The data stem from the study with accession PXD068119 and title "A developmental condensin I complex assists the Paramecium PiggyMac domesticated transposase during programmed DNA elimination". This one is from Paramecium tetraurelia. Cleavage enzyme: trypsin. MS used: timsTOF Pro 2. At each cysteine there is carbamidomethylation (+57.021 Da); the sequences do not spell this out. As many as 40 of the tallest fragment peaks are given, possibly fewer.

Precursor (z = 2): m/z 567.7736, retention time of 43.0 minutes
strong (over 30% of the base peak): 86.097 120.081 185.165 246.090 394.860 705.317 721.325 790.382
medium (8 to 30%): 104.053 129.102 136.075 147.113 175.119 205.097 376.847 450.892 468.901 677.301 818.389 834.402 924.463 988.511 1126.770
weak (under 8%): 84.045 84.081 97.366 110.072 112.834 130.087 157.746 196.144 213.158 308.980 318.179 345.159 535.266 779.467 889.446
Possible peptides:
* MNVLNDCLR (98%)
PTMs: only the fixed ones
Precursor mass error: +0.4 ppm
Explained intensity: 34%
Bonds covered: 4 of 8
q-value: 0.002
What each peak is: 86.097 is L/I immonium, 104.053 is M immonium, 175.119 is y1+, 246.090 is b2+, 345.159 is b3+, 677.301 is y5+, 790.382 is y6+, 889.446 is y7+